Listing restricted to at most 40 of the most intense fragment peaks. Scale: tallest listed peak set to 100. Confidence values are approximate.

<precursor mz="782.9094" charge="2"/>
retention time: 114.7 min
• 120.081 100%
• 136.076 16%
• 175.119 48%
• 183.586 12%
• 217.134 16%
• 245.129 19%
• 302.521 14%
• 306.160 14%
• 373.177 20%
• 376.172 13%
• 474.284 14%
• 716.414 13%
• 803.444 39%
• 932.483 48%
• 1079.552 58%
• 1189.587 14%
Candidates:
1. IGSDLFESIEWLR (confidence 90%)
Modifications: none
Precursor mass error: +7.0 ppm
Precursor neutral mass: 1563.804 Da
Assignments:
• 120.081 100% [F immonium]
• 136.076 16% [unassigned]
• 175.119 48% [y1]
• 183.586 12% [unassigned]
• 217.134 16% [unassigned]
• 245.129 19% [unassigned]
• 302.521 14% [unassigned]
• 306.160 14% [unassigned]
• 373.177 20% [b4]
• 376.172 13% [unassigned]
• 474.284 14% [y3]
• 716.414 13% [y5]
• 803.444 39% [y6]
• 932.483 48% [y7]
• 1079.552 58% [y8]
• 1189.587 14% [unassigned]

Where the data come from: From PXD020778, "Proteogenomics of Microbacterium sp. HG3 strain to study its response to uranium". Material from Microbacterium sp. was analysed. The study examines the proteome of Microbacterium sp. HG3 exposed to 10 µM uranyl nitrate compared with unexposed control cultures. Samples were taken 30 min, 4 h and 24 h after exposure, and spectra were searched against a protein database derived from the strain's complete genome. Experimental condition: strain: HG3. The digest was prepared with trypsin. Instrument for these spectra: Q Exactive HF.